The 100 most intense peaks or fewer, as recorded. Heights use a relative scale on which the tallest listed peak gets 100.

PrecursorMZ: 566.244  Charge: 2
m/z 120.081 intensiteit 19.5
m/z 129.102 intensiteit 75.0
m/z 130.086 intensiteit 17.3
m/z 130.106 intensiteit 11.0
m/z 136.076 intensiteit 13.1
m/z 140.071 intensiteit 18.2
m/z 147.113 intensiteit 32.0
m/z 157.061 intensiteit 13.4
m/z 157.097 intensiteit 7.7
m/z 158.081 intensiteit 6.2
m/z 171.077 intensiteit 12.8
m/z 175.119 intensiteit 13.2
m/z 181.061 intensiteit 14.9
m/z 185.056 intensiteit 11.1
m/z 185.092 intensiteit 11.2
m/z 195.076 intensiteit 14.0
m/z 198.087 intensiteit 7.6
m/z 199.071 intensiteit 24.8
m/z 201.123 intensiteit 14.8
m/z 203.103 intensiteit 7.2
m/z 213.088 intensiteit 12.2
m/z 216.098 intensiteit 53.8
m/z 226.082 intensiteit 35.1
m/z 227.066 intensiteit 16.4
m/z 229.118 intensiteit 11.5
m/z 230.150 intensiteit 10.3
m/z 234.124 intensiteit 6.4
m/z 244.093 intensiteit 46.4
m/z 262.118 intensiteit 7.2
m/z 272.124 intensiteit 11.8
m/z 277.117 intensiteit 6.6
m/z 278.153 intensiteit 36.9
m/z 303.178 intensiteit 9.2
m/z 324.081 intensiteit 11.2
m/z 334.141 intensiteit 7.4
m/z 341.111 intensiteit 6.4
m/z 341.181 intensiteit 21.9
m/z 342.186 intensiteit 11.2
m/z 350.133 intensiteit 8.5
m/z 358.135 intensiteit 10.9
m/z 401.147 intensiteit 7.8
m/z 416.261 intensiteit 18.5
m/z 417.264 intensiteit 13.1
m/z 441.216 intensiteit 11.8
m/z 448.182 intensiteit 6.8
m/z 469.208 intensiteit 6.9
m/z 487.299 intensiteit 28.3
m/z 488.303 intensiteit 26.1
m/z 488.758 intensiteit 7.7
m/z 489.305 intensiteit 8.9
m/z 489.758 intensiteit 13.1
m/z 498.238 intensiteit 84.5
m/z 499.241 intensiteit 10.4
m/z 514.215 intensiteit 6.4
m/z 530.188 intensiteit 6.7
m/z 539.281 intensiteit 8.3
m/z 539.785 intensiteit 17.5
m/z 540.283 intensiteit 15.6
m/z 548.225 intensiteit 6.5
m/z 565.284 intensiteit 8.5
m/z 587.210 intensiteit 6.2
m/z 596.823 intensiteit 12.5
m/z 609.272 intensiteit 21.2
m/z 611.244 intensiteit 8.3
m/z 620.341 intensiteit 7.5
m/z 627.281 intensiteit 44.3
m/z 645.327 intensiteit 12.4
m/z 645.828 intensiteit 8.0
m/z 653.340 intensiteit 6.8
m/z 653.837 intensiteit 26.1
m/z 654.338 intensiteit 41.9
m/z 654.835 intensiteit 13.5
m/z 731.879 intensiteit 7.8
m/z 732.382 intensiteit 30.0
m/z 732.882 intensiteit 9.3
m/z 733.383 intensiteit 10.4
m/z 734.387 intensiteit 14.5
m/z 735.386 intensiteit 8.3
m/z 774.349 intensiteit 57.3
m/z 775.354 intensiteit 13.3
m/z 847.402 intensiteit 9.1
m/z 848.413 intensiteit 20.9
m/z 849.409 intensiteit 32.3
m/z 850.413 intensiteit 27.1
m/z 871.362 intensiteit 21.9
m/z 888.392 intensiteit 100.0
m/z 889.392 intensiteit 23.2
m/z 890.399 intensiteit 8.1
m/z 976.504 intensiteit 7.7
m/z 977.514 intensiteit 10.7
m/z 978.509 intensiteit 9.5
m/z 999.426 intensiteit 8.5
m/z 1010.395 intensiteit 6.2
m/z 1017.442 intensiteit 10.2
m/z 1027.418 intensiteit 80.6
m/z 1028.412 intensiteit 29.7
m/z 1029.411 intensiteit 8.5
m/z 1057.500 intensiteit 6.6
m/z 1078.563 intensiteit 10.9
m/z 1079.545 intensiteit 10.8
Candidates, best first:
1. NENFEGYMK (99%)
PTMs: none | Chemical formula: C49H70N12O17S | Intensity explained: 46% | Measured neutral mass: 1130.473 Da | Order taken from the database: none
Annotated peaks:
imm F 120.08
y1-H2O 129.10
y1-NH3 130.09
y1-H2O M+1 130.11
imm Y 136.08
y1 147.11
a2 216.10
b2-H2O 226.08
b2-NH3 227.07
int NF-CO 234.12
b2 244.09
int NF 262.12
int FE 277.12
y2 278.15
int FEG 334.14
b3-NH3 341.11
int EGY 350.13
b3 358.14
y3 441.22
int NFEG 448.18
y4 498.24
y4 M+1 499.24
y5-H2O 609.27
y5 627.28
y6 774.35
y6 M+1 775.35
y7-NH3 871.36
y7 888.39
y7 M+1 889.39
y7 M+2 890.40
y8-H2O 999.43
y8 1017.44

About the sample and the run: Species sampled: Homo sapiens. These are HCD spectra.